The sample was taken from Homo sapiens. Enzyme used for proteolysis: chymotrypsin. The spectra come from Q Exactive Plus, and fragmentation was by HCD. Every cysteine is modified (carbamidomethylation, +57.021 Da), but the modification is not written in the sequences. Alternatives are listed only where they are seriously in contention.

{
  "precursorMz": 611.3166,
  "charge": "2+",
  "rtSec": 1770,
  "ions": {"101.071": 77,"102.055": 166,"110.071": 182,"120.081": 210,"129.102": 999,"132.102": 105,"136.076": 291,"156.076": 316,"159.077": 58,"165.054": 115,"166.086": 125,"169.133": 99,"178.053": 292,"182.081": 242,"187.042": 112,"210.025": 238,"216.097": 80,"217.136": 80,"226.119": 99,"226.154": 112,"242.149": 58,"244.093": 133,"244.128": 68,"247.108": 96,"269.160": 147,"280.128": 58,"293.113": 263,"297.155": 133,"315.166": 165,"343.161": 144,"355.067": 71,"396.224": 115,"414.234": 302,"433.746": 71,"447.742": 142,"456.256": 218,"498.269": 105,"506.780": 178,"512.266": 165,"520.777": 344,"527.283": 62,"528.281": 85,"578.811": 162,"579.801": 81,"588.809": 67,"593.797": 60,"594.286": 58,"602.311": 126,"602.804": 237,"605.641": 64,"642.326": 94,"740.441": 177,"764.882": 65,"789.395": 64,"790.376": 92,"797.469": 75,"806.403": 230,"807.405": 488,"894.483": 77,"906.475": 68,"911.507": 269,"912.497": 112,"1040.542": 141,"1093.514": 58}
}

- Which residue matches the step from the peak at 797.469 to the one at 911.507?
  Taking the difference yields 114.038, in agreement with asparagine (N), residue mass 114.043.

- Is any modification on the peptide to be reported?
  Modifications to report: none.

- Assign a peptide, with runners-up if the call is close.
  KLRLNDGNEY (prob. 0.99)

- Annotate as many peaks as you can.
  b9++ at 520.777, Y immonium at 136.076, b8+ at 911.507, y2-H2O+ at 293.113, y1+ at 182.081, parent-NH3++ at 602.804, b8++ at 456.256, b6+ at 740.441, E immonium at 102.055, b9-NH3++ at 512.266, internal LND at 343.161, b8-NH3++ at 447.742, b9+ at 1040.542, parent-H2O++ at 602.311, b8-NH3+ at 894.483, b7+ at 797.469, y9+ at 1093.514

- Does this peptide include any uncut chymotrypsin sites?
  missed=2; after L2 and L4.

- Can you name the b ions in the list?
  b6, b7, b8 and b9.